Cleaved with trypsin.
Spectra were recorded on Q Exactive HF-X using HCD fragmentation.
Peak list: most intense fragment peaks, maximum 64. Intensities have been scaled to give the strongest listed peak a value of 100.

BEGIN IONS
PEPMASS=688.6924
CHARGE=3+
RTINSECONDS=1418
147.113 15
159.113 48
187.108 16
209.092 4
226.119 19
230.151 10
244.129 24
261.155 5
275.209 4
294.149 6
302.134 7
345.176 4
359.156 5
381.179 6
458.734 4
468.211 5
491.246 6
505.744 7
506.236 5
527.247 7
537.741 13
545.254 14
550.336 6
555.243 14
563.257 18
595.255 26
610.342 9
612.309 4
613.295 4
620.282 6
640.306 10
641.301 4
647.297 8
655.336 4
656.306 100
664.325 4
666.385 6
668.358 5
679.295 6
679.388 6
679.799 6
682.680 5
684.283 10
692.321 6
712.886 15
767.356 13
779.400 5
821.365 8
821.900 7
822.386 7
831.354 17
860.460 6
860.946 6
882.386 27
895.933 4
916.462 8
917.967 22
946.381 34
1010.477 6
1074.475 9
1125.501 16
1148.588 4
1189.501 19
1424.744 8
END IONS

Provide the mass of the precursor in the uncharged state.
2063.055 Da [(m/z − 1.00728) × 3].

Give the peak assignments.
147.113 is y1, 275.209 is y2, 550.336 is y5, 779.400 is y7, 916.462 is y8, 458.734 is y8++, 1424.744 is y13, 712.886 is y13++, 860.460 is y16++, 917.967 is y17++, 230.151 is b2, 345.176 is b3, 640.306 is b6, 1148.588 is b11, 821.900 is b16++, 612.309 is a6, 682.680 is prec-H2O+++

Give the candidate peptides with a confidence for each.
TKDASHPLGLQHNDGAFKK (high)
Probably co-isolated: SVDKDFESSSM(+15.99)K, charge 2, m/z 688.31; its peaks: 187.108 is b2, 294.149 is y2, 302.134 is b3, 381.179 is y3, 468.211 is y4, 545.254 is b5, 555.243 is y5, 684.283 is y6, 692.321 is b6, 821.365 is b7, 831.354 is y7, 946.381 is y8, 1074.475 is y9, 1189.501 is y10